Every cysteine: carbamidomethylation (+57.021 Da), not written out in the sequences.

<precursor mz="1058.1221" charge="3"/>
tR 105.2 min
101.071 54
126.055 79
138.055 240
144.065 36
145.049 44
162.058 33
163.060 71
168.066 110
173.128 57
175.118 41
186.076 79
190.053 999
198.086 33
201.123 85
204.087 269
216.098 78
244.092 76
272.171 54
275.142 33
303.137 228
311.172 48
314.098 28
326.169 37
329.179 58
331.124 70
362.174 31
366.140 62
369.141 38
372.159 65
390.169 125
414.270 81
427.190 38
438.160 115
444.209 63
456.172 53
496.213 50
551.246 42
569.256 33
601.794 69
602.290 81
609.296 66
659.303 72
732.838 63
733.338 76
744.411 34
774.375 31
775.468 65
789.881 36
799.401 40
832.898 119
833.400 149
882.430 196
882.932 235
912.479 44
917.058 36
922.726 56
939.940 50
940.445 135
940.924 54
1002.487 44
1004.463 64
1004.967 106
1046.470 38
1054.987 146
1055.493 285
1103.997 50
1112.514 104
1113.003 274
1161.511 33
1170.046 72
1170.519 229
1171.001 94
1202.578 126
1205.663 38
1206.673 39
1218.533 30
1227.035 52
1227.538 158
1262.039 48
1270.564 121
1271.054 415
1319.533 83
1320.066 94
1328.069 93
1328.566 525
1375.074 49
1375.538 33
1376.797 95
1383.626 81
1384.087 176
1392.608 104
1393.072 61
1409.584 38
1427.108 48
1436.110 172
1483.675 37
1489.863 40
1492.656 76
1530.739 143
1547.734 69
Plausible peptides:
1. (+42.01)-M(+15.99)LSQDSNDDTEDVSLFDAEEETTNRPR (99%)
Chemical formula: C127H198N36O57S; Precursor error: +0.7 ppm; Intensity explained: 45%; Cleavages seen: 19 of 26; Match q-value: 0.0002; Species: Mus musculus; Precursor neutral mass: 3171.344 Da
Ion assignments:
m/z 101.071: imm Q
m/z 162.058: a1
m/z 175.118: y1
m/z 190.053: b1
m/z 272.171: y2
m/z 275.142: a2
m/z 303.137: b2
m/z 311.172: internal-LSQ-H2O
m/z 326.169: b3-CH4SO
m/z 329.179: internal-LSQ
m/z 331.124: internal-SQD
m/z 362.174: a3
m/z 372.159: b3-H2O
m/z 390.169: b3
m/z 444.209: internal-LSQD
m/z 569.256: b5-CH4SO
m/z 601.794: y10^2+
m/z 602.290: y10^2+ iso1
m/z 659.303: y11^2+
m/z 732.838: y12^2+
m/z 733.338: y12^2+ iso1
m/z 744.411: y6
m/z 832.898: y14^2+
m/z 833.400: y14^2+ iso1
m/z 882.430: y15^2+
m/z 882.932: y15^2+ iso1
m/z 939.940: y16^2+
m/z 1002.487: y8
m/z 1004.463: y17^2+
m/z 1004.967: y17^2+ iso1
m/z 1046.470: y18-NH3^2+
m/z 1054.987: y18^2+
m/z 1055.493: y18^2+ iso1
m/z 1103.997: y19-NH3^2+
m/z 1112.514: y19^2+
m/z 1161.511: y20-NH3^2+
m/z 1202.578: y10
m/z 1218.533: y21-NH3^2+
m/z 1227.035: y21^2+
m/z 1262.039: y22-NH3^2+
m/z 1270.564: y22^2+
m/z 1328.069: y23^2+
m/z 1427.108: y25-NH3^2+

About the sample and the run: The sample originates from Mus musculus. The protease used was trypsin.